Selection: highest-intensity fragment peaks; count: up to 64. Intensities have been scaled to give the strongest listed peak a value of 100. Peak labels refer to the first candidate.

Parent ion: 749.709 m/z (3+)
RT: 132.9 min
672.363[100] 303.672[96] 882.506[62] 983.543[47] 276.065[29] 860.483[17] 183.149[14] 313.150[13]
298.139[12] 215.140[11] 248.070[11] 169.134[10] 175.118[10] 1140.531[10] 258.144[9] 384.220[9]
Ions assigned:
m/z 672.36: y6
m/z 882.51: y8
m/z 983.54: y9
m/z 276.07: b2
m/z 384.22: y7-H2O++
m/z 248.07: a2
m/z 215.14: internal IT
m/z 313.15: internal PSQ
Interpretation: DC(+57.02)LGAELMNFITPIPSQVNK (0.60)

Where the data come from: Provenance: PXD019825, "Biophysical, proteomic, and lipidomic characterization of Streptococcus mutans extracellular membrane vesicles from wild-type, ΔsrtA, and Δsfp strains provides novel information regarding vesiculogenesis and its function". Species: Streptococcus mutans serotype C. Sample conditions: material: cytoplasmic membrane; medium: Terleckyj defined medium; genotype: wild type. Enzyme used for proteolysis: trypsin. Note that the instrument was Q Exactive HF.